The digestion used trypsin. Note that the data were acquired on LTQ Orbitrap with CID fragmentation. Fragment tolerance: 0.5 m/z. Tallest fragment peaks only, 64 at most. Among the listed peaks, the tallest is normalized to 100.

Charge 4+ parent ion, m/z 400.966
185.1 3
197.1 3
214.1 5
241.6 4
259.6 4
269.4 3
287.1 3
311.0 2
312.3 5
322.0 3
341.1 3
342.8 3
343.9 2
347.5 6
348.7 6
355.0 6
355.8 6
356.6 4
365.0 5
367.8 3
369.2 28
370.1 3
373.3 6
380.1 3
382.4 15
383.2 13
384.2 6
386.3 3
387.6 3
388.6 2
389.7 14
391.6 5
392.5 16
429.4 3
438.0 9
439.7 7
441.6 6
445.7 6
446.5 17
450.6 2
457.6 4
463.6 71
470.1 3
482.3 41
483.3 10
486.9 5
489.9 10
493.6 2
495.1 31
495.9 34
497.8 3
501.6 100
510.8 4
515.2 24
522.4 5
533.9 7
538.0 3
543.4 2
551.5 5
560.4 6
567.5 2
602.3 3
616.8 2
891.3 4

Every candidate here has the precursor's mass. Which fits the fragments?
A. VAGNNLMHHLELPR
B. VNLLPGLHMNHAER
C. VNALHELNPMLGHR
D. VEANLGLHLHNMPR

C, which is VNALHELNPMLGHR.

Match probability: 0.99
Peak assignments: 501.6 y13^3+, 463.6 y12^3+, 482.3 y4, 495.1 b9^2+, 369.2 y3, 446.5 b8^2+, 483.3 y4 13C, 533.9 y9^2+, 312.3 y2, 214.1 b2, 370.1 y3 13C, 602.3 y10^2+